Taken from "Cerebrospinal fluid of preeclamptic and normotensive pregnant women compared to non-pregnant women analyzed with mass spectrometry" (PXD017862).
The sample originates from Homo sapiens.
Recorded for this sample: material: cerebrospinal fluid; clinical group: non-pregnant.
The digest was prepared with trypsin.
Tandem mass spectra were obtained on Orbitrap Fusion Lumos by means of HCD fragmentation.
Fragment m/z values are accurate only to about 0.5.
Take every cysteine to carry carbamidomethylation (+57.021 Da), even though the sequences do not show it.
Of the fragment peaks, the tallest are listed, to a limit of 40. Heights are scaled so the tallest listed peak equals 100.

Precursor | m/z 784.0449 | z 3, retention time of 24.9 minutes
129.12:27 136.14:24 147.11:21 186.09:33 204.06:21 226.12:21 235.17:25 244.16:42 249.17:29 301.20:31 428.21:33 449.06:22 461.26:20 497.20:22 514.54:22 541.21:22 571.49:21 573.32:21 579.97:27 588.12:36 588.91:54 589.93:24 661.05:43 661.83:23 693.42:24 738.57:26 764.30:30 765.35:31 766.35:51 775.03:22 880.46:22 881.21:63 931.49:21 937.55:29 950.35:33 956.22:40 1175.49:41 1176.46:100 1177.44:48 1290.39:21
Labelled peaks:
147.11 → y1
204.06 → y2
301.20 → y3
461.26 → y4
764.30 → y7
950.35 → y9
1175.49 → y11
775.03 → y14 2+
738.57 → y20 3+
235.17 → b2
573.32 → b5
931.49 → b8
129.12 → y1-H2O
186.09 → y2-H2O
880.46 → y16-H2O 2+
588.12 → y11 2+ or b10 2+
Top candidate: HPLKPDNQ(+0.98)PFPQSVSESCPGK - 45%; HPLKPDN(+0.98)QPFPQSVSESCPGK - 25%; HPLKPDNQPFPQ(+0.98)SVSESCPGK - 10%; HPLKPDNQPFPQSVSESCPGK isolated at M+1 - 10%
Protein's organism: Homo sapiens | Neutral mass: 2349.113 Da